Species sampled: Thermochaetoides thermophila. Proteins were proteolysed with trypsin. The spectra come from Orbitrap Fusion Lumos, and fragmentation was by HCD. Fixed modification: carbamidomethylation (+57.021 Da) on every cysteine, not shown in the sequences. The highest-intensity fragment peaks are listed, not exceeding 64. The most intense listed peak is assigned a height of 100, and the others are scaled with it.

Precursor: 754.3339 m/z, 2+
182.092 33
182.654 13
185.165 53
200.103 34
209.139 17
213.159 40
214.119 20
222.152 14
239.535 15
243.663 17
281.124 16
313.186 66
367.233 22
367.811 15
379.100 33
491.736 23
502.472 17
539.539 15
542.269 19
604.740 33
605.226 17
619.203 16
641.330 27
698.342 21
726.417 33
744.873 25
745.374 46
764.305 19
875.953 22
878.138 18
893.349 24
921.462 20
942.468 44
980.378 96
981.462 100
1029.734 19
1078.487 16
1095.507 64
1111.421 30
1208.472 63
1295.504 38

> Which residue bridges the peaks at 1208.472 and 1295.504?
The gap is 87.032, which matches serine (S), residue mass 87.032.

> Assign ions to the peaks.
980.378 y8; 1208.472 y10; 185.165 a2; 213.159 b2; 1295.504 y11; 604.740 y10++; 1111.421 y9; 893.349 y7; 764.305 y6

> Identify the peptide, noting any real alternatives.
#1 VLSPMSEEDESER | 99%

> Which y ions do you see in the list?
y6, y7, y8, y9, y10 and y11.